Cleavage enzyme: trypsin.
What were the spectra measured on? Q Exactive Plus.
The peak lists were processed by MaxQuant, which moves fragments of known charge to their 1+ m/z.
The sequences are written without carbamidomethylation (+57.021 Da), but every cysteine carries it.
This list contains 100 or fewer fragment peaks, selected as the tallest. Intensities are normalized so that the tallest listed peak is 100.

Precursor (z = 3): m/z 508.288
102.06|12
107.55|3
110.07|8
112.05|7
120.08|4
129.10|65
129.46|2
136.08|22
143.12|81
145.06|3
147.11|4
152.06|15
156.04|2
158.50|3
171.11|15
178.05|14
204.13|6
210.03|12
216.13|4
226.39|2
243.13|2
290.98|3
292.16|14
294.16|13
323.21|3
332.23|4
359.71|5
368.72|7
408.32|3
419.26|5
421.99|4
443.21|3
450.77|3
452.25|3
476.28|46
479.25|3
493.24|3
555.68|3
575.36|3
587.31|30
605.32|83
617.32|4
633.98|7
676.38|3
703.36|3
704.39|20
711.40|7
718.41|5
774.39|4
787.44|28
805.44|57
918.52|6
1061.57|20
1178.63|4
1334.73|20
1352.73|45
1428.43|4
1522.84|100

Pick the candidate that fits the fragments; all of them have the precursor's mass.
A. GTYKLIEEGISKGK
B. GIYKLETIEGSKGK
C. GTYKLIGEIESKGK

Option B.

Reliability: very high
Peaks accounted for: 147.11 (y1); 204.13 (y2); 332.23 (y3); 419.26 (y4); 476.28 (y5); 605.32 (y6); 718.41 (y7); 359.71 (y7++); 1061.57 (y10); 1352.73 (y12); 171.11 (b2); 575.36 (b5); 704.39 (b6); 805.44 (b7); 918.52 (b8); 129.10 (y1-H2O); 587.31 (y6-H2O); 294.16 (y6-H2O++); 1334.73 (y12-H2O); 787.44 (b7-H2O); 143.12 (a2); 1522.84 (precursor); 145.06 (int. GS); 216.13 (int. SK); 243.13 (int. LE); 292.16 (int. YK); 102.06 (immonium E); 136.08 (immonium Y)